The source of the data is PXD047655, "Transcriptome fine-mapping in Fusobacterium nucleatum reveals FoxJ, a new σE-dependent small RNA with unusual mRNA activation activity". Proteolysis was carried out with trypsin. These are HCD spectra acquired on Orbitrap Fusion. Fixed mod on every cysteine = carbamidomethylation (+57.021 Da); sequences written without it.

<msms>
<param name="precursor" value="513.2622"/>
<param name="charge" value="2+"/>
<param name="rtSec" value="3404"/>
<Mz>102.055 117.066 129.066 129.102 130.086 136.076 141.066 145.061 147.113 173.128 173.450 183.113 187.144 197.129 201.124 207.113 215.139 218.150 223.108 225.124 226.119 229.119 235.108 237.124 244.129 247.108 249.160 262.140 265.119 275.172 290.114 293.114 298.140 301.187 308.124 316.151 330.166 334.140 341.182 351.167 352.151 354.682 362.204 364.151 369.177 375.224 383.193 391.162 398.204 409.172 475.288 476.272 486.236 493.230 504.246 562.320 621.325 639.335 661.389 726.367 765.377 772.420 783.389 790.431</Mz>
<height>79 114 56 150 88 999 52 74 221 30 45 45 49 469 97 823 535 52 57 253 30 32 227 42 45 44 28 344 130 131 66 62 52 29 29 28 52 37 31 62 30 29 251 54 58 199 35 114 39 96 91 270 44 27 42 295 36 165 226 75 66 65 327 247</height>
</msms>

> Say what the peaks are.
y1 (147.11), y2 (262.14), y3 (375.22), y4 (476.27), y5 (639.34), y6 (726.37), y7 (783.39), y1-H2O (129.10), y1-NH3 (130.09), y2-H2O (244.13), y5-H2O (621.33), y6-H2O^2 (354.68), y7-H2O (765.38), y7-H2O^2 (383.19), b2-H2O (225.12), b4-H2O (369.18), a1 (102.06), a2 (215.14), internal-GS-CO (117.07), internal-GS (145.06), internal-LD-CO (201.12), internal-LD (229.12), internal-YT-CO (237.12), internal-YT-H2O (247.11), internal-YT (265.12), internal-GSY-H2O (290.11), internal-GSY (308.12), internal-TLD (330.17), internal-SYT-H2O (334.14), internal-SYT (352.15), internal-GSYT (409.17), internal-YTLD (493.23), Y immonium (136.08)

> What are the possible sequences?
ELGSYTLDK (very strong, 99%)
Another precursor seems to contribute: AYEVSLSGAK [z=2] - y2 (218.15), b2 (235.11), y3 (275.17), y4 (362.20), b3 (364.15), y5 (475.29), y6 (562.32), y7 (661.39), y8 (790.43)